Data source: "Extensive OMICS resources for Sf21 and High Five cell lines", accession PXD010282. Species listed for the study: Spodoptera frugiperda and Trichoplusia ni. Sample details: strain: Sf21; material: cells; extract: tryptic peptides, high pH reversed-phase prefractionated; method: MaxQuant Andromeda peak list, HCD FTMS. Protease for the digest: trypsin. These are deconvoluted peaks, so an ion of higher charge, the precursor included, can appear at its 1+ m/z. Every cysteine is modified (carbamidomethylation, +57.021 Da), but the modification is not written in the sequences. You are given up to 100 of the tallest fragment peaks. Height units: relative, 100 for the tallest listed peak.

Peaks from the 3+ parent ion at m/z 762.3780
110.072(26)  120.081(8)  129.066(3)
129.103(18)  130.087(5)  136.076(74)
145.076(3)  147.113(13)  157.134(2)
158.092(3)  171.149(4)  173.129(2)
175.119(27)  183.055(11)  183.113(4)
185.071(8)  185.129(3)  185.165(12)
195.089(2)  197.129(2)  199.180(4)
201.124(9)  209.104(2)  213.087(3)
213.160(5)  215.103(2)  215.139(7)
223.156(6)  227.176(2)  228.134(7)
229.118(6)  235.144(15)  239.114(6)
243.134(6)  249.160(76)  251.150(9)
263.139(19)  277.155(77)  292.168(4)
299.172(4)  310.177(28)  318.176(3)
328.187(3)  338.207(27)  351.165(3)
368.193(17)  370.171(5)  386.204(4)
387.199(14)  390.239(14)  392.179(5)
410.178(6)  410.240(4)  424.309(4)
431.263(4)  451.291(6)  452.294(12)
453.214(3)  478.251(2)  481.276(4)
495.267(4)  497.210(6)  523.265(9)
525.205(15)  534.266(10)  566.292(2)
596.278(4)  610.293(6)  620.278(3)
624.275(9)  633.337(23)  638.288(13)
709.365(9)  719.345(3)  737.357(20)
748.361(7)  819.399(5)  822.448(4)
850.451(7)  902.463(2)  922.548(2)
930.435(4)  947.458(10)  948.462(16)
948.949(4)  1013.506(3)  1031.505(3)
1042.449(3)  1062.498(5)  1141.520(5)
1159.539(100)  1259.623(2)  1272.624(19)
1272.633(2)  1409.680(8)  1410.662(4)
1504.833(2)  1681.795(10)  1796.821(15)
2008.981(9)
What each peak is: {"110.07": "Imm-H", "120.08": "Imm-F", "129.07": "internal-GA", "136.08": "Imm-Y", "158.09": "y1-NH3", "175.12": "y1", "185.17": "internal-LV-CO", "209.10": "internal-AH", "213.09": "internal-PD", "213.16": "internal-LV", "215.10": "internal-VD", "223.16": "internal-HL-CO", "249.16": "a2", "251.15": "internal-HL", "277.16": "b2", "328.19": "internal-LVD", "370.17": "y3-NH3", "387.20": "y3", "390.24": "b3", "534.27": "y4", "633.34": "y5", "748.36": "y6", "819.40": "y7", "930.44": "y8-NH3", "947.46": "y8", "1013.51": "b10", "1141.52": "y10-H2O", "1159.54": "y10", "1272.62": "y11", "1409.68": "y12", "1681.80": "y16", "1796.82": "y17", "2008.98": "y19"}
Best candidate: IYLVDSGGAHLPDQADVFPDR (confidence 0.99)
Modifications: none
Theoretical neutral mass: 2284.1124 Da
Precursor error: -0.1 ppm
Explained intensity: 57%
Bonds covered: 14 of 20